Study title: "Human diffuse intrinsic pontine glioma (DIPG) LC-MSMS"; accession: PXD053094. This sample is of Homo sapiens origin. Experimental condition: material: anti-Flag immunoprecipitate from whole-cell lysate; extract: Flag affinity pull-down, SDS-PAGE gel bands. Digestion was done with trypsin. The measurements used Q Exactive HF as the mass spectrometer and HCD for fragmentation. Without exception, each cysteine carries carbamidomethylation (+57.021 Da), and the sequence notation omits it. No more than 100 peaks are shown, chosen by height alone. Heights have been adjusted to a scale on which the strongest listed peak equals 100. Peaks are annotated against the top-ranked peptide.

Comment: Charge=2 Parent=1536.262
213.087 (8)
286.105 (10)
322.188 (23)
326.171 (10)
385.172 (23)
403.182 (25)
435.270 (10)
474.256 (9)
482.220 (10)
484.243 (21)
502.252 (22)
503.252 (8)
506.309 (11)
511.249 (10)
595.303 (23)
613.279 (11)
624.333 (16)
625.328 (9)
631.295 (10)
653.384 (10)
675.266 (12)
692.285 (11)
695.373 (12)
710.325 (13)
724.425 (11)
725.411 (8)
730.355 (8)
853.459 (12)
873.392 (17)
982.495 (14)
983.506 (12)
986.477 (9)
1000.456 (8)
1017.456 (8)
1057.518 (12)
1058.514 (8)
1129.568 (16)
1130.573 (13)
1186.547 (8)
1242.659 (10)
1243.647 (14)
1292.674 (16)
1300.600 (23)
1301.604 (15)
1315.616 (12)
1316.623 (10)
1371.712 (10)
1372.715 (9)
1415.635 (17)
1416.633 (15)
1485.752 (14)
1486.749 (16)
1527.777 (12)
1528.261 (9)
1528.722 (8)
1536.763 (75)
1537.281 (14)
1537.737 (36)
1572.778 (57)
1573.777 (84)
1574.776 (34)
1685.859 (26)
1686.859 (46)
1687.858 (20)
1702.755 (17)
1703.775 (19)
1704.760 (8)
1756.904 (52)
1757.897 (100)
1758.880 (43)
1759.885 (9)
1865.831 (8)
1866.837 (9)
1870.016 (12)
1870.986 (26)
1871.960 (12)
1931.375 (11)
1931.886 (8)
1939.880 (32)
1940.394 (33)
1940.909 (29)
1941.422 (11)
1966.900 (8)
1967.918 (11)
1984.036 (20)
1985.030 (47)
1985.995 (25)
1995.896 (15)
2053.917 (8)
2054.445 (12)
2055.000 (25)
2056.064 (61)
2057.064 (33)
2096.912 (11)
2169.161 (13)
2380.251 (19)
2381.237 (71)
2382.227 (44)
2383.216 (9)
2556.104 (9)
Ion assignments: 322.188 = y(2), 435.270 = y(3), 506.309 = y(4), 653.384 = y(5), 724.425 = y(6), 853.459 = y(7), 982.495 = y(8), 1129.568 = y(9), 1242.659 = y(10), 1371.712 = y(11), 1485.752 = y(12), 1572.778 = y(13), 1685.859 = y(14), 1756.904 = y(15), 1870.016 = y(16), 1984.036 = y(17), 2380.251 = y(21), 692.285 = b(6), 1017.456 = b(9), 1315.616 = b(12), 675.266 = b(6)-NH3, 326.171 = PDI internal, 511.249 = PDIAN internal, 624.333 = PDIANI internal, 983.506 = y(8)+i, 1130.573 = y(9)+i, 1316.623 = b(12)+i, 1372.715 = y(11)+i, 1486.749 = y(12)+i, 1573.777 = y(13)+i, 1574.776 = y(13)+2i, 1686.859 = y(14)+i, 1687.858 = y(14)+2i, 1757.897 = y(15)+i, 1985.030 = y(17)+i
Sequence: LDNYDAPDIANIAISNELFEEAFAIFR [confident]
Theoretical neutral mass: 3070.4924 Da | Share of listed intensity explained: 41% | Cleavages seen: 18 of 26 | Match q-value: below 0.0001 | Protein: Clathrin heavy chain 1 (CLTC, Q00610) | Taxon: Homo sapiens | Measured neutral mass: 3070.509 Da | Order taken from the database: L1-A6, P7-I9, F26-R27